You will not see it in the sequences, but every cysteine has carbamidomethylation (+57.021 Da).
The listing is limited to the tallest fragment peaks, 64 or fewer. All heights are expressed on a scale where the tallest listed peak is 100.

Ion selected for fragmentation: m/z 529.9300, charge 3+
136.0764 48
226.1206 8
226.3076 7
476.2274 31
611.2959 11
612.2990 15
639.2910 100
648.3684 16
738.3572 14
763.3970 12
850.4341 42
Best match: RFDGYVSDSATNKK
ID confidence: 0.90
Modifications: none; Formula: C68H106N20O24; Calculated monoisotopic mass: 1586.7689 Da; Explained intensity: 90%; Bond coverage: 5 of 13; Species: Mus musculus; Residues whose order the peaks leave open: R1-G4, S9-K14
Assigned peaks: 136.0764 [Imm-Y], 476.2274 [b4+], 611.2959 [a5+], 639.2910 [b5+], 648.3684 [y6+], 738.3572 [b6+], 763.3970 [y7+], 850.4341 [y8+]

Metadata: The sample was obtained from Mus musculus. Sample details: material: soleus muscle fiber sarcoplasm, laser-microdissected; extract: tryptic digest. Proteolysis was carried out with trypsin. The experiment used Q Exactive as its mass spectrometer.